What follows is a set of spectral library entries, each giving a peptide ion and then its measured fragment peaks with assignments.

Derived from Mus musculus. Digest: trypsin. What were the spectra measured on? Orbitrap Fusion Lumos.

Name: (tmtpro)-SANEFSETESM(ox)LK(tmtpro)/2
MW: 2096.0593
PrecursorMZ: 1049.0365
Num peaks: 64
138.055 29
175.118 32
230.169 140
305.213 129 whole tag
323.224 20
364.252 31 a1
376.251 28
378.268 21
388.287 47
392.245 71 b1
406.261 22
435.289 24 a2
451.319 234 y1
463.282 35 b2
468.276 61
523.351 25
564.402 107 y2
577.325 77 b3
621.425 27
647.438 42 y3-CH4SO
654.328 26
678.374 29 a4
706.367 111 b4
734.473 55 y4-CH4SO
799.475 20
825.443 37 a5
840.393 21
853.437 64 b5
863.510 25 y5-CH4SO
912.459 20
932.481 53
940.465 40 b6
949.508 999
964.560 43 y6-CH4SO
996.539 20
1008.531 21
1009.025 42
1017.034 33 precursor-CH4SO^2+
1032.533 19
1042.511 24
1069.510 70 b7
1093.605 29 y7-CH4SO
1126.534 19
1170.561 38 b8
1180.638 23 y8-CH4SO
1272.605 21
1281.592 25 b9-H2O
1299.603 40 b9
1328.706 30
1359.636 23
1386.630 23 b10
1387.636 58
1451.667 22
1729.871 27
1859.932 25
1860.910 22
1872.929 57
1876.930 49
1924.929 20
1933.953 30
1937.903 31
1940.950 23
1941.920 23
2034.064 242
Estimated probability: 99%

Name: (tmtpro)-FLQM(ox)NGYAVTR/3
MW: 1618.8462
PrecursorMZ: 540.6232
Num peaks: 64
110.071 247
120.080 136 immonium F
136.075 68 immonium Y
158.092 49 y1-NH3
175.118 294 y1
195.076 53
212.102 67
230.169 95
233.180 44
238.118 43
264.097 48
276.166 62 y2
305.214 180 whole tag
310.103 41
321.209 48
323.224 205
323.244 42
375.235 119 y3
388.288 41
406.733 41
418.297 66
424.287 230 a1
429.246 44 y4-NH3
434.255 59
440.282 42
446.271 208 y4
451.319 112
452.282 999 b1
484.182 50
508.273 48
508.823 92
517.271 80
519.949 58
531.790 93
537.370 81 a2
546.353 76
548.297 54
556.291 56
565.317 41
565.365 591 b2
582.392 62
598.345 43
604.352 54
609.335 192 y5
630.337 49
666.355 719 y6
692.337 140
693.424 150 b3
733.940 189
735.377 336
763.369 90 y7-NH3
781.379 69
794.471 90
846.408 51
864.419 87
892.421 41
924.546 46
974.470 46
975.452 158
992.486 49
1310.747 46
1312.750 64
1459.854 44
1539.811 97
Estimated probability: 99%

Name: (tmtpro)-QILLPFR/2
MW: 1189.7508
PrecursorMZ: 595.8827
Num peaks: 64
110.071 65
112.087 19 immonium R-NH3
116.070 13
120.081 15 immonium F
136.075 12
157.109 15 y1-H2O
158.092 36 y1-NH3
175.119 320 y1
184.073 66
204.109 10
217.133 69 int(PF-CO)
227.175 15 int(IL)
230.170 92
233.180 32
245.128 73 int(PF)
262.154 35
272.137 11
278.156 15
305.160 62 y2-NH3
305.214 49 whole tag
322.187 14 y2
322.240 13
323.225 32
359.207 37
376.251 23
377.218 13
390.234 14
402.213 379 y3-NH3
404.282 14
405.278 39 a1
419.240 222 y3
433.272 267 b1
451.319 48
475.602 16
476.328 12
489.335 17
499.304 21
515.297 57 y4-NH3
518.362 51 a2
532.323 91 y4
546.356 312 b2
564.403 21
574.870 13
584.393 13
611.389 18
618.378 28
631.445 38 a3
645.407 93 y5
659.440 500 b3
744.528 41 a4
758.490 128 y6
772.524 379 b4
886.548 50
943.567 19
958.582 42
961.591 114
988.646 14
1012.594 47
1029.619 457
1030.619 999
1036.734 17
1057.615 14
1058.615 52
1172.744 21
Estimated probability: 99%